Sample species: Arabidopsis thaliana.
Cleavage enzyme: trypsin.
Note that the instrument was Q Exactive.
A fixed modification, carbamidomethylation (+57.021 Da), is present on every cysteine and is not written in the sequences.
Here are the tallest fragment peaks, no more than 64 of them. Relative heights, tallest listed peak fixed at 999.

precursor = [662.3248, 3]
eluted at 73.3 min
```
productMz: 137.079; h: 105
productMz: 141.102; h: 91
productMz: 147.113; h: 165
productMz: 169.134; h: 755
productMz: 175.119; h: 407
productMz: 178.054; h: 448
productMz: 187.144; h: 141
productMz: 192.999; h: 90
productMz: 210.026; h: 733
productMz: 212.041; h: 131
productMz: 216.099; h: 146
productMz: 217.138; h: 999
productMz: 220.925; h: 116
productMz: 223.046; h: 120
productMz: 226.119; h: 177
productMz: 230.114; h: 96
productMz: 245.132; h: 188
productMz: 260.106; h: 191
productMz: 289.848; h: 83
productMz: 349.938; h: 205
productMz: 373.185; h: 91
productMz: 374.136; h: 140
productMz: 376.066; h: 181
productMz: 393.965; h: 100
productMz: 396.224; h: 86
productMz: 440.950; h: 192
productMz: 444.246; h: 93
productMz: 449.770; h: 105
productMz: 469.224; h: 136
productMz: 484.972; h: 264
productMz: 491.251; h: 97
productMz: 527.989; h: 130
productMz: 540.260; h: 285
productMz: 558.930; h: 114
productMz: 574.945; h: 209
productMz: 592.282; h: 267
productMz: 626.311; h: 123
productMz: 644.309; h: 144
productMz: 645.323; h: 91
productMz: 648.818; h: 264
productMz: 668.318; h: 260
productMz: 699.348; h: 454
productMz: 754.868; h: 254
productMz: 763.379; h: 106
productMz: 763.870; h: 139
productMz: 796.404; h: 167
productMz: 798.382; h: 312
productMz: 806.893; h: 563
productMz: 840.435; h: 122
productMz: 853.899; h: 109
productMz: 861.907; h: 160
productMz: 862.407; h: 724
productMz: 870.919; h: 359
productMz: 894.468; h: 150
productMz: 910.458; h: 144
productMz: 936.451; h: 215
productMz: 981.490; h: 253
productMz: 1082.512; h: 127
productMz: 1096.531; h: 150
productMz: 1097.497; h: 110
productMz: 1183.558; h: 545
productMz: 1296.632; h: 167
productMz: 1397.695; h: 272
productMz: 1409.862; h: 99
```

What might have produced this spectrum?
IMQSQTLSDANKQAYMR
Certainty: 99%

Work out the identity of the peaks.
217.138 is a2, 862.407 is y15-NH3^2+, 806.893 is y14^2+, 1183.558 is y10, 699.348 is y12^2+, 175.119 is y1, 870.919 is y15^2+, 798.382 is y14-NH3^2+, 540.260 is y4, 1397.695 is y12, 592.282 is y10^2+, 648.818 is y11^2+, 668.318 is y5, 754.868 is y13-NH3^2+, 981.490 is y8, 936.451 is y16^2+, 260.106 is int MQ, 245.132 is b2, 1296.632 is y11, 796.404 is y6, 861.907 is y15-H2O^2+, 1096.531 is y9, 216.099 is int QS, 910.458 is y7, 469.224 is y3, 763.379 is y13^2+, 491.251 is y8^2+, 230.114 is int QT, 373.185 is b3